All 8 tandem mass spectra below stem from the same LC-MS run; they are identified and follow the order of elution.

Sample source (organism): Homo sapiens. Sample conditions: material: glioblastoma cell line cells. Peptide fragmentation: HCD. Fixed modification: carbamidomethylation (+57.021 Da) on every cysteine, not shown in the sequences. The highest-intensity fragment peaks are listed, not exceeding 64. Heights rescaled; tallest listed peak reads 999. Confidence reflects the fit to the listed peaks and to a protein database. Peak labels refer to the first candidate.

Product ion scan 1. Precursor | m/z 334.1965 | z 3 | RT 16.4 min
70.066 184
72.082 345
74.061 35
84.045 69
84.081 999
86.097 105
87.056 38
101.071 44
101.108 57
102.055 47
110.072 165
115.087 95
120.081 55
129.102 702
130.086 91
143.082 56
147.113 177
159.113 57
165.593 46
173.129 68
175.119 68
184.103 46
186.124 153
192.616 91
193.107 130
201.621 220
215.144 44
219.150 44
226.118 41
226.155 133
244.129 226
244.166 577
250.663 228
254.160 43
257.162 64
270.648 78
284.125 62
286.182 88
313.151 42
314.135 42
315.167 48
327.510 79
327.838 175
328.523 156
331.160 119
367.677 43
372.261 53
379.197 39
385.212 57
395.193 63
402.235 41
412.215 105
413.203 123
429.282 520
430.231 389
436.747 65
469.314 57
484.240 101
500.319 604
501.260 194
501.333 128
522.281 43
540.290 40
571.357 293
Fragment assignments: 147.11: y(1); 74.06: y(1)^2; 244.17: y(2); 372.26: y(3); 429.28: y(4); 215.14: y(4)^2; 500.32: y(5); 250.66: y(5)^2; 571.36: y(6); 286.18: y(6)^2; 436.75: y(9)^2; 244.13: b(2); 331.16: b(3); 430.23: b(4); 315.17: b(7)^2; 129.10: y(1)-H2O; 130.09: y(1)-NH3; 226.16: y(2)-H2O; 226.12: b(2)-H2O; 313.15: b(3)-H2O; 314.14: b(3)-NH3; 412.22: b(4)-H2O; 413.20: b(4)-NH3; 484.24: b(5)-NH3; 101.11: a(1); 402.24: a(4); 328.52: precursor-NH3^3; 115.09: internal AA-CO; 143.08: internal AA; 186.12: internal GK; 257.16: internal AGK; 70.07: immonium P; 72.08: immonium V; 84.08: immonium K-NH3
Sequence: KDSVAAGKPK (prob. 0.90)
Chemical formula: C43H77N13O14
Theoretical neutral mass: 999.5713 Da
Explained intensity: 74%
Protein: Microtubule-associated protein 1B (MAP1B, P46821)
Protein positions: 768-777
Residues the ladder does not order: none

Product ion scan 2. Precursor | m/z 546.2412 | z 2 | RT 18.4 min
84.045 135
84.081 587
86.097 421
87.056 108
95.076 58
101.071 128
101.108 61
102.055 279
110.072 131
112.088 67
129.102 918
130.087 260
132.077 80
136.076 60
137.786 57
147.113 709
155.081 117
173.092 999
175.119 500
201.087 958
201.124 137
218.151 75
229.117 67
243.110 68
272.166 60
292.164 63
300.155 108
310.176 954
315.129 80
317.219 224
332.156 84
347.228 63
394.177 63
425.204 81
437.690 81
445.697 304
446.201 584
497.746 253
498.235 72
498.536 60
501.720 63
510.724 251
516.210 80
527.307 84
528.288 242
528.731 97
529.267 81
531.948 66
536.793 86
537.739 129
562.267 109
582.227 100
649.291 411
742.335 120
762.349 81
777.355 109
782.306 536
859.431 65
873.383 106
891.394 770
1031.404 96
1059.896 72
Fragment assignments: 147.11: y(1); 310.18: y(2); 425.20: y(3); 562.27: y(4); 649.29: y(5); 777.36: y(6); 891.39: y(7); 446.20: y(7)^2; 510.72: y(8)^2; 201.09: b(2); 315.13: b(3); 782.31: b(7); 129.10: y(1)-H2O; 130.09: y(1)-NH3; 292.16: y(2)-H2O; 873.38: y(7)-H2O; 437.69: y(7)-NH3^2; 501.72: y(8)-H2O^2; 173.09: a(2); 243.11: internal NQ; 84.05: immonium E-H2O; 84.08: immonium K-NH3; 87.06: immonium N; 101.07: immonium Q; 101.11: immonium K; 102.06: immonium E; 110.07: immonium H; 136.08: immonium Y
Sequence: AENQSHDYK (prob. 0.99)
Chemical formula: C45H66N14O18
Theoretical neutral mass: 1090.4680 Da
Explained intensity: 69%
Protein: Telomere-associated protein RIF1 (RIF1, Q5UIP0)
Protein positions: 1597-1605
Residues the ladder does not order: none

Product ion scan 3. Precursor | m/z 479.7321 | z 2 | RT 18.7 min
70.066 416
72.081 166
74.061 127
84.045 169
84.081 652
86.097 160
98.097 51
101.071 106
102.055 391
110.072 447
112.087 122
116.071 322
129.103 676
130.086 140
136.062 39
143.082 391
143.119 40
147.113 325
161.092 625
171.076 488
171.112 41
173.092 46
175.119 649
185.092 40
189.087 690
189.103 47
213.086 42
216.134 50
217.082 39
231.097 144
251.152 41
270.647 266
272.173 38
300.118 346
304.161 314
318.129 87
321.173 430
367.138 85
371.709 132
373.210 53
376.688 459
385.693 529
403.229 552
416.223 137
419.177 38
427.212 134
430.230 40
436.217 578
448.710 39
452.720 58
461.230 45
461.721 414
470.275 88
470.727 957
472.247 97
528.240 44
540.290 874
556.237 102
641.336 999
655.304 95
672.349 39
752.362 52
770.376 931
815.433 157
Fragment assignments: 175.12: y(1); 304.16: y(2); 403.23: y(3); 540.29: y(4); 270.65: y(4)^2; 641.34: y(5); 321.17: y(5)^2; 770.38: y(6); 385.69: y(6)^2; 436.22: y(7)^2; 189.09: b(2); 318.13: b(3); 419.18: b(4); 556.24: b(5); 655.30: b(6); 752.36: y(6)-H2O; 376.69: y(6)-H2O^2; 427.21: y(7)-H2O^2; 171.08: b(2)-H2O; 300.12: b(3)-H2O; 161.09: a(2); 528.24: a(5); 470.73: precursor-H2O^2; 213.09: internal TE-H2O; 231.10: internal TE; 72.08: immonium V; 74.06: immonium T; 84.05: immonium E-H2O; 102.06: immonium E; 110.07: immonium H; 112.09: immonium R-NH3
Sequence: STETHVER (prob. 0.99)
Chemical formula: C38H63N13O16
Theoretical neutral mass: 957.4516 Da
Explained intensity: 70%
Protein: Tyrosine-protein phosphatase non-receptor type 23 (PTPN23, Q9H3S7)
Protein positions: 1325-1332
Residues the ladder does not order: none

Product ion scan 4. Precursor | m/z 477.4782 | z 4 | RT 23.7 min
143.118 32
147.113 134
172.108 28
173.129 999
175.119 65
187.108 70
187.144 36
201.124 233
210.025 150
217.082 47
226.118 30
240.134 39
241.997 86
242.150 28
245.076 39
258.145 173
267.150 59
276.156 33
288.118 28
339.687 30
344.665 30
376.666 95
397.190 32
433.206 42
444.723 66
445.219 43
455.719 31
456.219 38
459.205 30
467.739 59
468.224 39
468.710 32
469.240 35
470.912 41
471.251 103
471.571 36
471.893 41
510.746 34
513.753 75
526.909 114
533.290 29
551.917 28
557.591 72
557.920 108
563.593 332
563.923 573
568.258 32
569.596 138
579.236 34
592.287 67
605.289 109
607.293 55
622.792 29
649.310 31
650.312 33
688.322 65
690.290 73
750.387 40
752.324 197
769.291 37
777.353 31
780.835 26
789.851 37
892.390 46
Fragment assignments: 147.11: y(1); 276.16: y(2); 533.29: y(4); 267.15: y(4)^2; 892.39: y(7); 510.75: y(8)^2; 568.26: y(9)^2; 690.29: y(11)^2; 789.85: y(13)^2; 526.91: y(13)^3; 569.60: y(14)^3; 607.29: y(15)^3; 455.72: y(15)^4; 201.12: b(2); 752.32: b(13)^2; 258.15: y(2)-H2O; 173.13: a(2); 217.08: internal DE-CO; 242.15: internal LQ; 245.08: internal DE
Sequence: SLQAKDEDKDEDEKEK (prob. 0.99)
Chemical formula: C77H127N21O35
Theoretical neutral mass: 1905.8803 Da
Explained intensity: 45%
Protein: Ubiquitin-protein ligase E3A (UBE3A, Q05086)
Protein positions: 180-195
Residues the ladder does not order: A4-K5, D6-E7, D10-D12

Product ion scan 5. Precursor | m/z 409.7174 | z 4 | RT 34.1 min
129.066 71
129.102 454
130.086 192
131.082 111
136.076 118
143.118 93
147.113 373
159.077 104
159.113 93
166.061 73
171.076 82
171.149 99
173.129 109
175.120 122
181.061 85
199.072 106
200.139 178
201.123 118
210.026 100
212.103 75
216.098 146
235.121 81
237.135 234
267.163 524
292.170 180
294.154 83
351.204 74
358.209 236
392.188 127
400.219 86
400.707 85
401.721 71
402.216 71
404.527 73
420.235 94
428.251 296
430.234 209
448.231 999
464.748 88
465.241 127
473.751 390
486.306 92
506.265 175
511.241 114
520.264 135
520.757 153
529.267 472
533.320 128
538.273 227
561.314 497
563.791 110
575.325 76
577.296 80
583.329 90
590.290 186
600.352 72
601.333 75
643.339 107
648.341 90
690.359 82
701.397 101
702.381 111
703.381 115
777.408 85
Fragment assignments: 147.11: y(1); 131.08: y(2)^2; 358.21: y(3); 486.31: y(4); 600.35: y(5); 701.40: y(6); 351.20: y(6)^2; 401.72: y(7)^2; 430.23: y(8)^2; 473.75: y(9)^2; 538.27: y(10)^2; 237.14: b(2); 294.15: b(3); 448.23: b(5); 561.31: b(6); 690.36: b(7); 129.10: y(1)-H2O; 130.09: y(1)-NH3; 464.75: y(9)-H2O^2; 465.24: y(9)-NH3^2; 529.27: y(10)-H2O^2; 420.24: a(5); 533.32: a(6); 159.08: internal GT; 212.10: internal PN; 216.10: internal TN
Sequence: VHGPGIQ[Deamidated]SGTTNKPNK (prob. 0.99)
Chemical formula: C69H114N22O24
Theoretical neutral mass: 1634.8376 Da
Explained intensity: 55%
Protein: Filamin-A (FLNA, P21333)
Protein positions: 1360-1375
Residues the ladder does not order: V1-H2, P4-G5

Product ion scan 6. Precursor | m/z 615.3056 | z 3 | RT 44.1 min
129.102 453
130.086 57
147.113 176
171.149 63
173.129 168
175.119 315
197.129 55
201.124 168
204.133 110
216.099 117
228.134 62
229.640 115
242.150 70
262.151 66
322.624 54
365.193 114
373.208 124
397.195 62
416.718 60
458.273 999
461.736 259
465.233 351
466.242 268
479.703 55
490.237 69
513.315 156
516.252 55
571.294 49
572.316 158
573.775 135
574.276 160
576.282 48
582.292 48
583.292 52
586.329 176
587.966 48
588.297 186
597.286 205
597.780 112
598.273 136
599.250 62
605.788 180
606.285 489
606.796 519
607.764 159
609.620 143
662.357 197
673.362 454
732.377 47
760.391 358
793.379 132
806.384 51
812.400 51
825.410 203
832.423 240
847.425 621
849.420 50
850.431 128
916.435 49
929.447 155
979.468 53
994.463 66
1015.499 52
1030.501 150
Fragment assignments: 175.12: y(1); 262.15: y(2); 458.27: y(4); 229.64: y(4)^2; 586.33: y(5); 673.36: y(6); 760.39: y(7); 847.43: y(8); 994.46: y(9); 228.13: b(2); 365.19: b(3); 466.24: b(4); 662.36: b(6); 832.42: b(8)-H2O; 416.72: b(8)-H2O^2; 979.47: b(9)-H2O; 490.24: b(9)-H2O^2; 197.13: internal PV; 216.10: internal SQ
Sequence: LNHTPVSTM[Oxidation]SSSQPVSR (prob. 0.99)
Chemical formula: C75H126N24O28S
Theoretical neutral mass: 1842.8894 Da
Explained intensity: 41%
Protein: Activating transcription factor 7-interacting protein 1 (ATF7IP, Q6VMQ6)
Protein positions: 985-1001
Residues the ladder does not order: L1-N2, P5-V6, S7-T8, P14-V15

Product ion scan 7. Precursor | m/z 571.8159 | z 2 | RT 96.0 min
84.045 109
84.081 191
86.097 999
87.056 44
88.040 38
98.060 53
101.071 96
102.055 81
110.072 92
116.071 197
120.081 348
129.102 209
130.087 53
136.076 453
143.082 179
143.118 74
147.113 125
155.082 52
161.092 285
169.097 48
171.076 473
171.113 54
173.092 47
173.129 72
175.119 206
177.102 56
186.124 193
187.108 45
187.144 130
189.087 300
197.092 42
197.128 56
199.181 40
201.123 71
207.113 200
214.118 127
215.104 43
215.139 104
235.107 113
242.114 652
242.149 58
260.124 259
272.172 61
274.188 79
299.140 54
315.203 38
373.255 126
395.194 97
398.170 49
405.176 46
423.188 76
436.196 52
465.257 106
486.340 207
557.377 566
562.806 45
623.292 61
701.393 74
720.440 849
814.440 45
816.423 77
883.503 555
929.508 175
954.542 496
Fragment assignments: 175.12: y(1); 274.19: y(2); 373.26: y(3); 486.34: y(4); 557.38: y(5); 720.44: y(6); 883.50: y(7); 954.54: y(8); 189.09: b(2); 260.12: b(3); 423.19: b(4); 171.08: b(2)-H2O; 242.11: b(3)-H2O; 405.18: b(4)-H2O; 161.09: a(2); 395.19: a(4); 562.81: precursor-H2O^2; 155.08: internal TA-H2O; 173.09: internal TA; 207.11: internal AY-CO; 235.11: internal AY; 398.17: internal AYY; 86.10: immonium L/I; 136.08: immonium Y
Sequence: STAYYALVVR (prob. 0.99)
Chemical formula: C53H83N13O15
Theoretical neutral mass: 1141.6132 Da
Explained intensity: 66%
Protein: Fatty acid synthase (FASN, P49327)
Protein positions: 1653-1662
Residues the ladder does not order: S1-T2

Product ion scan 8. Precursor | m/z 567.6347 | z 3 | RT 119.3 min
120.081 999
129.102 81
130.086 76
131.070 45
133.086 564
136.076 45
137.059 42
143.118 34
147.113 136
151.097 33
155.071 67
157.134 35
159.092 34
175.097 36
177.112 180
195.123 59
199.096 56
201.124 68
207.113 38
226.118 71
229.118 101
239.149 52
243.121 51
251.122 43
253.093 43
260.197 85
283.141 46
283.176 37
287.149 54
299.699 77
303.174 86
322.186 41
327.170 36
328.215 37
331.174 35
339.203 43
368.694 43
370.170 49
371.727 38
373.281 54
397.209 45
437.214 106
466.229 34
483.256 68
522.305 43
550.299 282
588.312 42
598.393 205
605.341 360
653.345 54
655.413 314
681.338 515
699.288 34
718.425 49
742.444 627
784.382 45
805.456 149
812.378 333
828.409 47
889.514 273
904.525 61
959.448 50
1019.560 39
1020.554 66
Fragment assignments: 147.11: y(1); 260.20: y(2); 373.28: y(3); 598.39: y(5); 299.70: y(5)^2; 655.41: y(6); 742.44: y(7); 371.73: y(7)^2; 889.51: y(8); 1020.55: y(9); 322.19: b(3); 437.21: b(4); 550.30: b(5); 681.34: b(6); 812.38: b(7); 959.45: b(8); 129.10: y(1)-H2O; 130.09: y(1)-NH3; 157.13: a(2); 522.31: a(5); 653.35: a(6); 784.38: a(7); 201.12: internal DL-CO; 226.12: internal PQ; 229.12: internal DL; 253.09: internal HD; 283.14: internal GPQ; 339.20: internal PQI; 370.17: internal SGPQ; 120.08: immonium F
Sequence: AIHDLMMFSGPQILK (prob. 0.99)
Chemical formula: C77H125N19O20S2
Theoretical neutral mass: 1699.8790 Da
Explained intensity: 65%
Protein: Multidrug resistance-associated protein 1 (ABCC1, P33527)
Protein positions: 333-347
Residues the ladder does not order: A1-H3, P11-Q12